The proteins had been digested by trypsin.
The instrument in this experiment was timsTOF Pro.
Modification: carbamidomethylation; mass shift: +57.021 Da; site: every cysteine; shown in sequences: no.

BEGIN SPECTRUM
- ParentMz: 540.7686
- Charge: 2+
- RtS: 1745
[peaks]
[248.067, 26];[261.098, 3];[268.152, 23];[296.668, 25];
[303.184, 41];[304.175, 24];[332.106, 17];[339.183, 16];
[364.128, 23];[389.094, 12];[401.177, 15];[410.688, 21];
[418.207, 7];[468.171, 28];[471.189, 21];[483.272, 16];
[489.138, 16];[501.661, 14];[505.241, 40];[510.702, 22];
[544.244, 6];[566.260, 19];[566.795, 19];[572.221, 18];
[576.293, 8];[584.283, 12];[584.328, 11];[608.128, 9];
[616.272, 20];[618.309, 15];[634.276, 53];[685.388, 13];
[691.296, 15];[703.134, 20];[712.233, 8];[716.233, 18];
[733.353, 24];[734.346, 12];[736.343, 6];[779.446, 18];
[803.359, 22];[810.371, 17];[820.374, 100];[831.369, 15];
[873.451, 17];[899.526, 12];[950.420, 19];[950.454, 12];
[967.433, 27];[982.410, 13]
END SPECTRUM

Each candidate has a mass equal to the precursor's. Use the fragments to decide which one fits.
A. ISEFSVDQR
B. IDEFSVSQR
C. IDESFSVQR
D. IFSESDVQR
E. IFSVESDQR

Which one? E, IFSVESDQR. Series b and y, matched ions: 2 for A, 1 for B, 1 for C, 4 for D and 8 for E.

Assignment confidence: 0.99
Peak identities: 332.11 [ESD internal], 401.18 [y3-NH3], 410.69 [y7²⁺], 418.21 [y3], 505.24 [y4], 576.29 [b5], 616.27 [y5-H2O], 634.28 [y5], 733.35 [y6], 803.36 [y7-NH3], 820.37 [y7], 950.42 [y8-NH3], 967.43 [y8]